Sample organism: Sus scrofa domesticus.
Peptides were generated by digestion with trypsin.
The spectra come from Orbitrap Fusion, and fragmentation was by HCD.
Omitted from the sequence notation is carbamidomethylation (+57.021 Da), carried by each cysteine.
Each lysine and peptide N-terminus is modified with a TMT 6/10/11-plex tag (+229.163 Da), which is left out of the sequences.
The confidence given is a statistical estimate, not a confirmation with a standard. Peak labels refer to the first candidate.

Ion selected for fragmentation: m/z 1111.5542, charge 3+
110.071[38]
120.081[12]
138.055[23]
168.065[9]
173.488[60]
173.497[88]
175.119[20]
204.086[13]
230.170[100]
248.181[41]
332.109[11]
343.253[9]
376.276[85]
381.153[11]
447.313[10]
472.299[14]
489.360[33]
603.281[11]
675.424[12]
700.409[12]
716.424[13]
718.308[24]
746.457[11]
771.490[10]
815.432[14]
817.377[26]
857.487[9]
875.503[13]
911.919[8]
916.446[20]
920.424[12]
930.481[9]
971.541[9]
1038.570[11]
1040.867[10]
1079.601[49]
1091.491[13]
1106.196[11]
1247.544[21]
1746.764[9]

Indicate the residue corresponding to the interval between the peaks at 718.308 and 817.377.
The peaks are 99.069 apart, matching valine (V) with residue mass 99.068.

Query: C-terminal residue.
Lysine [K].

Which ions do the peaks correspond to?
230.170  tag ion
376.276  y1
110.071  H immonium
489.360  y2
817.377  b5
718.308  b4
1247.544  b9
916.446  b6
875.503  y6
920.424  b14^2
675.424  y4
603.281  b3
332.109  int SED
746.457  y5
1038.570  y7
381.153  int HQD
857.487  y6-H2O
911.919  b14-NH3^2

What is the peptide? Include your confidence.
EEDDVVSEDLVHQDVQDLYEAGELK
Assignment confidence: very high

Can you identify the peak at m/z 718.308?
m/z 718.308: b4, the first 4 residues (EEDD), charge 1+.

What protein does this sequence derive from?
Annexin (A0A8D1TFV6), residues 167 to 191; number of other genes with the same peptide: 29.

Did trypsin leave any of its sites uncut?
There are none.

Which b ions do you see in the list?
b3, b4, b5, b6, b9 and b14.